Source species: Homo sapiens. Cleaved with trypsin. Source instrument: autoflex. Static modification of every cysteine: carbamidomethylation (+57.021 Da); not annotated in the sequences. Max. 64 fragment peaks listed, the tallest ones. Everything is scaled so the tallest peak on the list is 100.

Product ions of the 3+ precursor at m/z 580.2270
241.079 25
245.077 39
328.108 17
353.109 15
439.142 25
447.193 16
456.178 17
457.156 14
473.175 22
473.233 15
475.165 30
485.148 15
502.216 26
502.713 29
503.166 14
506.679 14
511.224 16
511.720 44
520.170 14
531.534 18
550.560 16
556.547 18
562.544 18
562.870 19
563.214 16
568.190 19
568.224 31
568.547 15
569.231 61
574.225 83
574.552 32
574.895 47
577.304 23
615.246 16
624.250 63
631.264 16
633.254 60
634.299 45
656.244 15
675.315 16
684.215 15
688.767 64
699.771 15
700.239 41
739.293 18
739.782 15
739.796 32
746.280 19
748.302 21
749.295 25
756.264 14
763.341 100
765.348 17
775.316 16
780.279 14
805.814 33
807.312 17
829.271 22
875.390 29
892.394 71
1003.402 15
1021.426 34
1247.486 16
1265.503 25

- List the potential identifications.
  {"QDTEEDEEEDEKDK": "99%"}

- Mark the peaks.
  634.299: y5, 763.341: y6, 892.394: y7, 1021.426: y8, 511.224: y8++, 1265.503: y10, 633.254: y10++, 748.302: y12++, 805.814: y13++, 1003.402: y8-H2O, 502.216: y8-H2O++, 502.713: y8-NH3++, 1247.486: y10-H2O, 624.250: y10-H2O++, 688.767: y11-H2O++, 739.293: y12-H2O++, 739.782: y12-NH3++, 328.108: b3-NH3, 456.178: b4-H2O, 457.156: b4-NH3, 700.239: b6-H2O, 829.271: b7-H2O, 574.225: prec-H2O+++, 574.552: prec-NH3+++, 245.077: internal ED, 475.165: internal DTEE, 503.166: internal EEDE, 739.796: y12-H2O++ isotope

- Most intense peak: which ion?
  Identity of m/z 763.341: y6 - the last 6 residues (EDEKDK), charge 1+.

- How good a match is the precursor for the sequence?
  We calculate m/z 580.2306, so the error is -6.3 ppm.